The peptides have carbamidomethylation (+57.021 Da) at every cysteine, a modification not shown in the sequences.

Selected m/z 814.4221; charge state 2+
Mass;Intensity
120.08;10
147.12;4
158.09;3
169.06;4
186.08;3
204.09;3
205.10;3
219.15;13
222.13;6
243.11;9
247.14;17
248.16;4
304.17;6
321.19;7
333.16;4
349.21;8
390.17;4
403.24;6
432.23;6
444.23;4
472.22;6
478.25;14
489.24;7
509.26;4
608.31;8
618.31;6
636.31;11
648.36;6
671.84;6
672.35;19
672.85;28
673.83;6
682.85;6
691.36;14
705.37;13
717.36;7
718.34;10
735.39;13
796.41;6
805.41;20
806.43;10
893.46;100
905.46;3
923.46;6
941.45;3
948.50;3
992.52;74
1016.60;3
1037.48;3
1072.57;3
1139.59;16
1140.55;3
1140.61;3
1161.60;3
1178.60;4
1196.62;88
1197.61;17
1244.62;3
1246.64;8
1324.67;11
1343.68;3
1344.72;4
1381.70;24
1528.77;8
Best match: VFGQGFVSTGGIETTK (very strong)
Calculated monoisotopic mass: 1626.8253 Da
Precursor error: +2.6 ppm
Intensity explained: 75%
Bond coverage: 13 of 15
Precursor neutral mass: 1626.830 Da
Stretches of unproven order: G11-I12, T15-K16
Assignments: 893.46 [y9+], 1196.62 [y12+], 992.52 [y10+], 1381.70 [y14+], 805.41 [precursor-H2O++], 247.14 [b2+], 1139.59 [y11+], 478.25 [y4+], 691.36 [y14++], 219.15 [a2+], 705.37 [y7+], 735.39 [b7+], 636.31 [b6+], 1324.67 [y13+], 806.43 [y8+], 718.34 [b7-NH3+], 120.08 [immonium F], 243.11 [internal-GQG], 1528.77 [y15+], 349.21 [y3+], 489.24 [b5+], 717.36 [b7-H2O+], 432.23 [b4+], 472.22 [b5-NH3+], 618.31 [b6-H2O+], 648.36 [y6+], 682.85 [y14-NH3++], 923.46 [b9+], 248.16 [y2+], 333.16 [internal-FGQ], 1178.60 [y12-H2O+], 205.10 [internal-FG], 905.46 [b9-H2O+]

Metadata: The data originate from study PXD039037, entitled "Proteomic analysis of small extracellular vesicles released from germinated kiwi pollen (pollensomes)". The sample originates from Actinidia chinensis. Recorded for this sample: material: extracellular vesicles from pollen; treatment: germinated pollen; medium: germination medium (10% sucrose, boric acid, calcium nitrate). Enzyme: trypsin. Acquired on TripleTOF 6600.